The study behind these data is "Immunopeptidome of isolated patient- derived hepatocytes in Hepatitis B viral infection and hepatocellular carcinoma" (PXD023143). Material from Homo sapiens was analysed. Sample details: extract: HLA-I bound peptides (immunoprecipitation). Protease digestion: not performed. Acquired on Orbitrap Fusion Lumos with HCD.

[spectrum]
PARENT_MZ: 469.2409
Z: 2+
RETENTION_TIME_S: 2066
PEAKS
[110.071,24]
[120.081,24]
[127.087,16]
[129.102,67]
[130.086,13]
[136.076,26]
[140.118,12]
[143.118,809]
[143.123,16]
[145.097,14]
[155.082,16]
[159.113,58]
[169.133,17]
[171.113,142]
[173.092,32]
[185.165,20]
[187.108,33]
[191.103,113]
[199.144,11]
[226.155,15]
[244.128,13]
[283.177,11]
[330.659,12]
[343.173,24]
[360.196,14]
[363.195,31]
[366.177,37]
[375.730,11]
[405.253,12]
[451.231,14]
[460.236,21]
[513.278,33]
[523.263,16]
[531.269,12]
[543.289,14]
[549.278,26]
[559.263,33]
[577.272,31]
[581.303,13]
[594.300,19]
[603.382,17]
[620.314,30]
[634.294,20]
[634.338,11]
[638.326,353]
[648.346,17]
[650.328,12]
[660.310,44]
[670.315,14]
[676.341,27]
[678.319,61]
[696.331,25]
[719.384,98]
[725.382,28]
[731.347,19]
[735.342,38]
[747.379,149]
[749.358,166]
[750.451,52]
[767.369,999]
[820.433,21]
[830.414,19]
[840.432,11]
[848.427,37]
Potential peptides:
1. GIEGRYATA (prob. 99%)
Calculated monoisotopic mass: 936.4665 Da; Cleavages seen: 7 of 8; From protein: ATP synthase peripheral stalk subunit OSCP, mitochondrial (ATP5PO, P48047); Residues: 36-44; Species: Homo sapiens; Precursor neutral mass: 936.467 Da
Fragment ions: immonium Y = 136.076, a2 = 143.118, b2 = 171.113, y2-H2O = 173.092, y2 = 191.103, y3-H2O = 244.128, int EGR = 343.173, prec-H2O^2 = 460.236, b5 = 513.278, y5 = 581.303, y6-H2O = 620.314, y6 = 638.326, a6 = 648.346, b6 = 676.341, a7 = 719.384, b7 = 747.379, y7-H2O = 749.358, y7 = 767.369, a8 = 820.433, b8-H2O = 830.414, b8 = 848.427